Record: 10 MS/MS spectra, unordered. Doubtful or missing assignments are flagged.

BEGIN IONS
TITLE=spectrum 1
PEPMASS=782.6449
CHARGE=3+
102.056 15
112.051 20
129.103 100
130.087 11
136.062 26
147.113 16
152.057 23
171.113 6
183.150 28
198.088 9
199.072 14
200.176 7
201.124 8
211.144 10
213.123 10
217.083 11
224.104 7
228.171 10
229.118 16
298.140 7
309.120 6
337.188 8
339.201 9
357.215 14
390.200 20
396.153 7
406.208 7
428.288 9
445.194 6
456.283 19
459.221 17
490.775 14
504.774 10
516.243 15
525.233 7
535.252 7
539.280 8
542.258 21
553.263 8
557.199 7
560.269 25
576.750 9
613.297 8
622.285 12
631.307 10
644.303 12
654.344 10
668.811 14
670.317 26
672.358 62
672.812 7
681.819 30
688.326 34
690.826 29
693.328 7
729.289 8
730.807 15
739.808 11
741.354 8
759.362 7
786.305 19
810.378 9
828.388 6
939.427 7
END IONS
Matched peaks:
y1	147.113
y4	390.200
y5	557.199
y7	729.289
y8	786.305
b2	228.171
b3	357.215
b4	456.283
b6	672.358
y1-H2O	129.103
y1-NH3	130.087
y5-H3PO4	459.221
y6-H3PO4	560.269
y7-H3PO4	631.307
y8-H3PO4	688.326
y9-H3PO4	759.362
b2-NH3	211.144
b3-H2O	339.201
b6-H2O	654.344
b9-H2O++	516.243
b10-H3PO4++	504.774
a2	200.176
a4	428.288
internal EVSE	445.194
immonium E	102.056
Putative peptide: KVEVSEPLS(+79.97)GSES(+79.97)AGATS(+79.97)GGEK
How sure: low, 45%
Other contenders: KVEVSEPLS(+79.97)GS(+79.97)ESAGATS(+79.97)GGEK (low, 40%); KVEVSEPLSGS(+79.97)ES(+79.97)AGATS(+79.97)GGEK (very low, 10%)
The fragments leave the site open.
Taxon: Neurospora crassa

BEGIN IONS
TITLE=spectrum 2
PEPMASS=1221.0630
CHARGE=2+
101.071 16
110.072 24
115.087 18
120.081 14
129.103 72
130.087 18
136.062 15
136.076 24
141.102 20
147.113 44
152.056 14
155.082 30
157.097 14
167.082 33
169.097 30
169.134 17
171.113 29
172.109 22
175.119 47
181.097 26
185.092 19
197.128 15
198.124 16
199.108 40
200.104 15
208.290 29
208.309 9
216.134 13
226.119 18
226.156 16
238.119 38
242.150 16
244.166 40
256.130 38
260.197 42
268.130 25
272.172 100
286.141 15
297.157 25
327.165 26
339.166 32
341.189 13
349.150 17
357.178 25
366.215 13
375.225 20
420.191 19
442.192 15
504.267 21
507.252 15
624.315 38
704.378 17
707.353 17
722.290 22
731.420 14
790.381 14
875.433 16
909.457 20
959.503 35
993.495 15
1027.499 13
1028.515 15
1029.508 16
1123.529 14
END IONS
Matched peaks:
y1	147.113
y2	260.197
y3	375.225
y4	504.267
y6	704.378
y9	959.503
b2	199.108
b3	286.141
b4	357.178
y1-H2O	129.103
y1-NH3	130.087
y10-H3PO4	1028.515
y20-H3PO4++	1029.508
b2-H2O	181.097
b3-H2O	268.130
b4-H2O	339.166
b6-H2O	507.252
a2	171.113
internal PSA-H2O	238.119
internal PSA	256.130
internal PAQ	297.157
internal SAPA	327.165
immonium Q	101.071
immonium H	110.072
Putative peptide: TPSAPAPAQHN(+0.98)ELS(+79.97)PSATVEDLK
How sure: very low, 35%
Other contenders: TPSAPAPAQHNELS(+79.97)PSATVEDLK via the M+1 peak (very low, 30%); TPSAPAPAQ(+0.98)HNELS(+79.97)PSATVEDLK (very low, 20%)
A deamidated peptide is hard to tell from a heavier isotope of the unmodified one.
Taxon: Neurospora crassa

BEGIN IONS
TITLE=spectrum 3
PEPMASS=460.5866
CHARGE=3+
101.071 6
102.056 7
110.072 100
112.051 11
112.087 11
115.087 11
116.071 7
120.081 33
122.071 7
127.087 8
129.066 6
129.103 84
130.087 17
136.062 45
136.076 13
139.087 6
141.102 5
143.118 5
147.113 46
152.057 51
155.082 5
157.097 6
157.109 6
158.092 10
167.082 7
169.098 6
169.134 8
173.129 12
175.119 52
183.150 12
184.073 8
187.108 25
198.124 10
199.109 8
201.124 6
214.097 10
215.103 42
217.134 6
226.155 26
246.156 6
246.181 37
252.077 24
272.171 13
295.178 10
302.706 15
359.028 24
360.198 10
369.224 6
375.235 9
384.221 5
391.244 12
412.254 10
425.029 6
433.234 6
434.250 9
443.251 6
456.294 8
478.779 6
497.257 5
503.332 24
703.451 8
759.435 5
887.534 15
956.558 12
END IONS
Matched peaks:
y1	147.113
y4	503.332
y6	703.451
y8	887.534
y1-H2O	129.103
y1-NH3	130.087
y9-H3PO4	956.558
y9-H3PO4++	478.779
b5-H3PO4++	246.156
b9-H3PO4++	433.234
a2	169.134
immonium R-NH3	112.087
Putative peptide: VPKS(+79.97)PSSLSLRK via the M+1 peak
How sure: fairly high, 85%
Other contenders: something unlisted (very low, 15%)
Backbone bonds with an ion: 4 of 11
Taxon: Neurospora crassa

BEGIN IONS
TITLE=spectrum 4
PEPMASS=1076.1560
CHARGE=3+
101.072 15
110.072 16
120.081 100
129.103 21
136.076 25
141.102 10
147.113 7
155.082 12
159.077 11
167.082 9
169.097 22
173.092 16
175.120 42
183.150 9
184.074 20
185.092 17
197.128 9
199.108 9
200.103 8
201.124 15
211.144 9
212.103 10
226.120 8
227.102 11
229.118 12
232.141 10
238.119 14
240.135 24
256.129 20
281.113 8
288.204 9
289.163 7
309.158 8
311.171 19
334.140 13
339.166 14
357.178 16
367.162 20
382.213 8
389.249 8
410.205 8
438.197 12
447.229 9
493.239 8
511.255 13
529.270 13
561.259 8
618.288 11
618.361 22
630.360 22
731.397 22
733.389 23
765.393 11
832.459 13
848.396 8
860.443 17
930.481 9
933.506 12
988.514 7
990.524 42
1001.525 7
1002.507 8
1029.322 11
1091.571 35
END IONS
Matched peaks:
y1	175.120
y2	288.204
y3	389.249
y5	618.361
y6	733.389
y7	832.459
y8	933.506
y9	990.524
y10	1091.571
b2	173.092
b2-H2O	155.082
b3-H2O	256.129
b4-H2O	357.178
b6-H3PO4	529.270
internal SA	159.077
internal TV	201.124
internal DL	229.118
internal FAD	334.140
internal DLFA	447.229
immonium Q	101.072
immonium H	110.072
immonium F	120.081
Putative peptide: ATTTAT(+79.97)PPHNDSADDLFADLTGTVDQTTIR via the M+1 peak
How sure: medium, 70%
Other contenders: ATTTATPPHNDS(+79.97)ADDLFADLTGTVDQTTIR via the M+1 peak (very low, 10%); something unlisted (very low, 20%)
The fragments leave the site open.

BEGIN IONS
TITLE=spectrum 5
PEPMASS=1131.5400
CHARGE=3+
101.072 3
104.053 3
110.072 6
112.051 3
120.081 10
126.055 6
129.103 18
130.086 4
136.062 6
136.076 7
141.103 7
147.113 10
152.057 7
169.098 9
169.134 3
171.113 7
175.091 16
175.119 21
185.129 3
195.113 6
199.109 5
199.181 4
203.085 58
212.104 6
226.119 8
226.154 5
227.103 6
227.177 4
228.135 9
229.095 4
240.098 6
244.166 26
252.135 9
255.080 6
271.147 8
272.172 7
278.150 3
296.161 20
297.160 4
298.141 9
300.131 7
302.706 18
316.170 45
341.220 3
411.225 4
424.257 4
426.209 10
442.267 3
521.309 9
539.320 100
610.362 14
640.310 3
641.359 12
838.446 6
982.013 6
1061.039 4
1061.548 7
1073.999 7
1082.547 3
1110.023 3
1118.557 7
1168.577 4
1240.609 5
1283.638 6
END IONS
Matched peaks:
y1	147.113
y2	244.166
y4	442.267
y5	539.320
y6	610.362
b2	203.085
b3	316.170
y1-H2O	129.103
y1-NH3	130.086
y2-H2O	226.154
y4-H2O	424.257
y5-H2O	521.309
y8-NH3++	411.225
y19-H3PO4++	982.013
y21-H3PO4++	1061.039
y22-H3PO4++	1118.557
y26-H3PO4++	1283.638
b6-NH3	640.310
a2	175.091
internal AP-CO	141.103
internal AP	169.098
internal VA	171.113
internal AI	185.129
internal PP	195.113
internal PT	199.109
internal IL-CO	199.181
internal IL	227.177
internal LN	228.135
internal NN	229.095
internal PPT-H2O	278.150
internal PPT	296.161
internal NNA	300.131
internal ILN	341.220
immonium M	104.053
y21-H3PO4++ isotope	1061.548
Putative peptide: MAILNNASGSVDASPSVSRAS(+79.97)TEEVEVAPPTPK via the M+1 peak
How sure: very low, 25%
Other contenders: MAILNNASGSVDASPSVSRAST(+79.97)EEVEVAPPTPK via the M+1 peak (very low, 20%); MAILNNASGSVDASPSVS(+79.97)RASTEEVEVAPPTPK via the M+1 peak (very low, 20%); MAILNNASGSVDASPS(+79.97)VSRASTEEVEVAPPTPK via the M+1 peak (very low, 20%); something unlisted (very low, 15%)
The fragments leave the site open.
Taxon: Neurospora crassa

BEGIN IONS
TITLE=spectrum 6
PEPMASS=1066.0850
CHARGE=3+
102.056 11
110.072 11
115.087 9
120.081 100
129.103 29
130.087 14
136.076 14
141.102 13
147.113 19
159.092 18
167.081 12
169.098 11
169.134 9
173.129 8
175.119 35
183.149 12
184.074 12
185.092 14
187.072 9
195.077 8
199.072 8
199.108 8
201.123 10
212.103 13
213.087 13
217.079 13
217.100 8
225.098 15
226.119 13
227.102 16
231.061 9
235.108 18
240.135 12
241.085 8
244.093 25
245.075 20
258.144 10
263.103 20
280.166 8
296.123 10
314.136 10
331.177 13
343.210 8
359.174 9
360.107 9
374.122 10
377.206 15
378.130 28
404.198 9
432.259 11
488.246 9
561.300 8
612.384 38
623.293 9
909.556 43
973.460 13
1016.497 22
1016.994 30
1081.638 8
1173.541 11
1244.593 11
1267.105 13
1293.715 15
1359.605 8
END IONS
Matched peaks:
y1	147.113
y3	432.259
y4	561.300
b2	263.103
b3	378.130
y1-H2O	129.103
y1-NH3	130.087
y2-H2O	258.144
y8-H3PO4	973.460
y10-H3PO4	1173.541
y12-H3PO4	1359.605
a2	235.108
internal DDE	360.107
internal DEE	374.122
immonium E	102.056
immonium F	120.081
immonium W	159.092
Putative peptide: FDDEEGNESDVLDSWDAAEDS(+79.97)EVEREK via the M+1 peak
How sure: fairly high, 90%
Backbone bonds with an ion: 5 of 26
Taxon: Neurospora crassa

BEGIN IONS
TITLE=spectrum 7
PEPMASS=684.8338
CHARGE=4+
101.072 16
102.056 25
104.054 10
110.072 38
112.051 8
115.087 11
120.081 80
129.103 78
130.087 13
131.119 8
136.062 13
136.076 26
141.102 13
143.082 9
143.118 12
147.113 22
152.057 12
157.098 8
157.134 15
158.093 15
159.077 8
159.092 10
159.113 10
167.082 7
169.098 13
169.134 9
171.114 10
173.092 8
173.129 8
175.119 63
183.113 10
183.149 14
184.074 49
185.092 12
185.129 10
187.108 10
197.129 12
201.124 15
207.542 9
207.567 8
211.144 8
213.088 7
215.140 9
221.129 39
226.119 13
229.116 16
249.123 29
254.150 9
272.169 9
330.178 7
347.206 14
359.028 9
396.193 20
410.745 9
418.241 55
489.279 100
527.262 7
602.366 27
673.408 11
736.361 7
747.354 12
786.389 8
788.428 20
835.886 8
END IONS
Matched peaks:
y1	175.119
y3	347.206
y4	418.241
y5	489.279
y6	602.366
y7	673.408
y8	788.428
b2	249.123
b3	396.193
y1-NH3	158.093
y3-NH3	330.178
a2	221.129
internal AA-CO	115.087
internal AA	143.082
internal AL-CO	157.134
internal AT	173.092
internal AL	185.129
internal LT-H2O	197.129
internal LT	215.140
immonium Q	101.072
immonium E	102.056
immonium M	104.054
immonium H	110.072
immonium F	120.081
Putative peptide: TFFMKS(+79.97)QTHLTTTTELDALAATAR via the M+1 peak
How sure: very low, 25%
Other contenders: TFFMKSQT(+79.97)HLTTTTELDALAATAR via the M+1 peak (very low, 15%); TFFMKSQTHLT(+79.97)TTTELDALAATAR via the M+1 peak (very low, 15%); TFFMKSQTHLTT(+79.97)TTELDALAATAR via the M+1 peak (very low, 10%); something unlisted (very low, 35%)
The fragments leave the site open.

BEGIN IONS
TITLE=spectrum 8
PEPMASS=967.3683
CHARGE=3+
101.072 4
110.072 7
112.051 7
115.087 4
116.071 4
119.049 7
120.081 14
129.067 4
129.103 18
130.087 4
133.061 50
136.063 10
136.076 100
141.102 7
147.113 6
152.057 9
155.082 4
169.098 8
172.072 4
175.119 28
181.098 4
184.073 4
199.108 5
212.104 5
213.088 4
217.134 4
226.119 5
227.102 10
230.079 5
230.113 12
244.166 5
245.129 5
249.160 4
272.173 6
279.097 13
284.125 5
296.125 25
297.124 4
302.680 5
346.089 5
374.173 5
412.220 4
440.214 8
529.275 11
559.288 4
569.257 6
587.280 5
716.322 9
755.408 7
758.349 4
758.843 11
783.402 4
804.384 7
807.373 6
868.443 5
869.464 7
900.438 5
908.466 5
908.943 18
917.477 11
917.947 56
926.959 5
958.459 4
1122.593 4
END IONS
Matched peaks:
y1	133.061
y2	296.125
b2	245.129
b3	374.173
b6	587.280
b7	716.322
y2-NH3	279.097
a2	217.134
a6	559.288
internal PEG	284.125
internal DDD	346.089
internal PEGGV	440.214
internal PEGGVE	569.257
immonium F	120.081
immonium Y	136.076
Putative peptide: FPEGGVESSGNGGAGNS(+79.97)FGDAGNDDDLYN via the M+1 peak
How sure: very low, 25%
Other contenders: FPEGGVESS(+79.97)GN(+0.98)GGAGNSFGDAGNDDDLYN (very low, 10%); FPEGGVES(+79.97)SGNGGAGNSFGDAGNDDDLYN via the M+1 peak (very low, 10%); FPEGGVESS(+79.97)GNGGAGNSFGDAGNDDDLYN via the M+1 peak (very low, 10%); something unlisted (low, 45%)

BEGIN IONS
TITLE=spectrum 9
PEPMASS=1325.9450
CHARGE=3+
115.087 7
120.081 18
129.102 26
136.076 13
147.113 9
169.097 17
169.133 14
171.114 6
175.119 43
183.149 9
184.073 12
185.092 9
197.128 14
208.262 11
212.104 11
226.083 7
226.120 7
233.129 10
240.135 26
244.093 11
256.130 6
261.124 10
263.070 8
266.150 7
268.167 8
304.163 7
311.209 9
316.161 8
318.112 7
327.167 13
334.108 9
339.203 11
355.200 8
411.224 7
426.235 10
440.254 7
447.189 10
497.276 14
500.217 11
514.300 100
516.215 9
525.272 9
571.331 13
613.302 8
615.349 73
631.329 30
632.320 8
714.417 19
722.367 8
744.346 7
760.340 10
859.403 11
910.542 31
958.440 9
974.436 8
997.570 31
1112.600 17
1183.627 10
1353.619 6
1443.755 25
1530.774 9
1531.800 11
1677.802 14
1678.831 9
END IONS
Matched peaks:
y1	147.113
y12	1353.619
y15	1677.802
b6	447.189
y1-H2O	129.102
b3-H2O	244.093
immonium F	120.081
Putative peptide: SSSAGGGGGNVQFGGPLGGS(+79.97)PVDKFPNLNTEEGFNEASKK via the M+1 peak
How sure: low, 45%
Other contenders: S(+79.97)SSAGGGGGNVQFGGPLGGSPVDKFPNLNTEEGFNEASKK via the M+1 peak (very low, 10%); something unlisted (low, 45%)
The fragments leave the site open.

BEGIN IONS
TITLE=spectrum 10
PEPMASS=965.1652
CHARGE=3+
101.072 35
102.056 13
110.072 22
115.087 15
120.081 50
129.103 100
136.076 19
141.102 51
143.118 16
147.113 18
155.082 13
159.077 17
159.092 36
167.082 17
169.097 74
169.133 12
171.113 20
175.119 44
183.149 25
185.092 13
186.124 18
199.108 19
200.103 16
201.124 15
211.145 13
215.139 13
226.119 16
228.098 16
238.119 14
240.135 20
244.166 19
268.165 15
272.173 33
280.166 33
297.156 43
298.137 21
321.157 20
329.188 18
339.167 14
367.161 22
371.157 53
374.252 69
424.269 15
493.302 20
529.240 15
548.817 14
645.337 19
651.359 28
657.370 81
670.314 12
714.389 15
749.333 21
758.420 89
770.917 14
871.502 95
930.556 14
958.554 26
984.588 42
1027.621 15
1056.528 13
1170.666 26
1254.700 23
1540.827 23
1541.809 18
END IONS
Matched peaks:
y1	175.119
y3	374.252
y6	657.370
y6++	329.188
y7	758.420
y8	871.502
y9	984.588
y10	1170.666
y14	1540.827
y14++	770.917
b2	159.077
b7	749.333
b10	1056.528
b3-H3PO4	228.098
b7-H3PO4	651.359
b10-H3PO4	958.554
b13-H3PO4	1254.700
internal PLG	268.165
internal PAQ	297.156
internal PTGD	371.157
internal PLGR	424.269
immonium Q	101.072
immonium W	159.092
Putative peptide: TGS(+79.97)PLGRPPLPAQPTGDWLITPADKAR via the M+1 peak
How sure: fairly high, 90%
Backbone bonds with an ion: 11 of 26
Taxon: Neurospora crassa

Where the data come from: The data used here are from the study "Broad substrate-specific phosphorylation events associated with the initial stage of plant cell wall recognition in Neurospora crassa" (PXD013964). Sample organism: Neurospora crassa. Cleavage enzyme: trypsin. Measurements were performed with Q Exactive as the instrument.